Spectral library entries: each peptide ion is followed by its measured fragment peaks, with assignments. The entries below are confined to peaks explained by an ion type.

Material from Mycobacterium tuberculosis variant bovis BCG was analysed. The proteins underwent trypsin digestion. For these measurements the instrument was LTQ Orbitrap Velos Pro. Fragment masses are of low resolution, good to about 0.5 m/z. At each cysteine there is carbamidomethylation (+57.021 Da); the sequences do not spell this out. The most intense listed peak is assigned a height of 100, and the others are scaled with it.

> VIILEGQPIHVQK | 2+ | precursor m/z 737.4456
275.22	6	y(2)
326.19	17	b(3)
374.27	10	y(3)
439.36	9	b(4)
509.42	5	y(9)-H2O 2+
511.34	26	y(4)
512.40	6	y(4) iso1
540.43	6	a(5)
568.38	14	b(5)
575.02	26	y(10) 2+
624.39	5	y(5)
625.41	7	b(6)
631.58	63	y(11) 2+
721.47	100	y(6)
722.48	32	y(6) iso1
753.43	13	b(7)
832.56	11	b(8)-H2O
849.52	6	y(7)
850.54	5	b(8)
889.56	6	y(8)-NH3
906.56	80	y(8)
907.55	31	y(8) iso1
963.58	9	b(9)
1035.58	47	y(9)
1036.61	25	y(9) iso1
1100.67	16	b(10)
1101.75	11	b(10) iso1
1148.64	26	y(10)
1149.65	13	y(10) iso1
1199.73	21	b(11)
1200.75	13	b(11) iso1
1261.79	9	y(11)
1262.87	5	y(11) iso1
1327.77	11	b(12)
1328.80	10	b(12) iso1
Conf.: 0.99